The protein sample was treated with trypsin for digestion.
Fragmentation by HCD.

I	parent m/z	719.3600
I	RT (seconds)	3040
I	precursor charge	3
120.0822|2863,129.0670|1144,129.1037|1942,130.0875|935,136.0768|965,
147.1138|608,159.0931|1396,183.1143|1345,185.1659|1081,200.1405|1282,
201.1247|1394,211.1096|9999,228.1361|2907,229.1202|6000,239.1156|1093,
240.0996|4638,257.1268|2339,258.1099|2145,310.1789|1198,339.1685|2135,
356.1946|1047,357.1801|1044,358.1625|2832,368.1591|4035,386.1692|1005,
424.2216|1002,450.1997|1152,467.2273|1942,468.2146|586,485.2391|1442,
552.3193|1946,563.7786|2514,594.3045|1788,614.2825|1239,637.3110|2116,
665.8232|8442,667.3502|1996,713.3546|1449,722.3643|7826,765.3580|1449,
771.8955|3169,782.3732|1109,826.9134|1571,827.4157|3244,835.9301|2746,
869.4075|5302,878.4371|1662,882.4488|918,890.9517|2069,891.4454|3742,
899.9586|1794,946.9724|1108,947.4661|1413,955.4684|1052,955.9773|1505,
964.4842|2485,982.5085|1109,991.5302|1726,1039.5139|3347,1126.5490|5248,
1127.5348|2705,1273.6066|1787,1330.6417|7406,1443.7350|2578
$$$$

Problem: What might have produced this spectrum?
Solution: [Acetyl]-SVEQQVIGFSGLSDDKNYK (confidence 0.99)

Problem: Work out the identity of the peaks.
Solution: 120.0822: imm F, 129.1037: y1-H2O, 130.0875: y1-NH3, 136.0768: imm Y, 147.1138: y1, 200.1405: int(QV-CO), 201.1247: a2, 211.1096: b2-H2O, 228.1361: int(QV), 229.1202: b2, 240.0996: int(EQ-H2O), 257.1268: int(QQ), 258.1099: int(EQ), 310.1789: y2, 339.1685: int(VEQ-H2O), 356.1946: int(QQV), 357.1801: int(VEQ), 358.1625: b3, 368.1591: int(EQQ-H2O), 386.1692: int(EQQ), 424.2216: y3, 468.2146: b4-H2O, 485.2391: int(VEQQ), 552.3193: y4, 563.7786: y10^2+, 614.2825: b5, 637.3110: y11^2+, 665.8232: y12^2+, 667.3502: y5, 713.3546: b6, 722.3643: y13^2+, 771.8955: y14^2+, 782.3732: y6, 827.4157: y15-NH3^2+, 835.9301: y15^2+, 869.4075: y7, 890.9517: y16-H2O^2+, 891.4454: y16-NH3^2+, 899.9586: y16^2+, 955.4684: y17-H2O^2+, 955.9773: y17-NH3^2+, 964.4842: y17^2+, 1039.5139: y9, 1126.5490: y10, 1273.6066: y11, 1330.6417: y12, 1443.7350: y13

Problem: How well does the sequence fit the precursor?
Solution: +6.9 ppm, based on a calculated m/z of 719.3551.